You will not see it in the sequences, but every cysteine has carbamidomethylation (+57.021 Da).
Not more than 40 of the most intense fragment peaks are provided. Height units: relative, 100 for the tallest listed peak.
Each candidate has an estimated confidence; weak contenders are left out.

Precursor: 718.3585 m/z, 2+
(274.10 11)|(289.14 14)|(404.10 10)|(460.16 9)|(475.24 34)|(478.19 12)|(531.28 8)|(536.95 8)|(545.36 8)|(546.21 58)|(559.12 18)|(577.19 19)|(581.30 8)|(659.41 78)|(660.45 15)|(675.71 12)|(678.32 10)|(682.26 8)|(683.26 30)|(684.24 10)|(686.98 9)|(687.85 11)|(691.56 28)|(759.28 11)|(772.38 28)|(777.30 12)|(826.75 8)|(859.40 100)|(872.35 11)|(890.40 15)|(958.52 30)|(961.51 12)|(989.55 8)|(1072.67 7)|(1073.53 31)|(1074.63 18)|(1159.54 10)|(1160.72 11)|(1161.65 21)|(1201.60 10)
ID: FSGADVSILAADNR
Match probability: 99%
PTMs: none
Residues the ladder does not order: F1-S2, G3-A4, N13-R14
Annotation: 274.10 = b3-H2O | 289.14 = y2 | 404.10 = y3 | 460.16 = b5-H2O | 475.24 = y4 | 478.19 = b5 | 546.21 = y5 | 577.19 = b6 | 659.41 = y6 | 660.45 = y6 isotope | 759.28 = b8-H2O | 772.38 = y7 | 777.30 = b8 | 859.40 = y8 | 872.35 = b9-H2O | 890.40 = b9 | 958.52 = y9 | 961.51 = b10 | 1073.53 = y10 | 1074.63 = y10 isotope | 1201.60 = y12

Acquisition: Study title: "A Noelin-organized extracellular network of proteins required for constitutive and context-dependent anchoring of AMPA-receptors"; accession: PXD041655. The study's record names Mus musculus and Rattus norvegicus. Conditions of this sample: method: Orbitrap Elite, nanoLC-MS/MS, CID top-10, positive; genotype: wild type; treatment: affinity purification with anti-GluA1-4 antibody mix. Protein cleavage by trypsin. These are CID spectra. Low-resolution MS/MS; allow 0.5 m/z on fragment masses.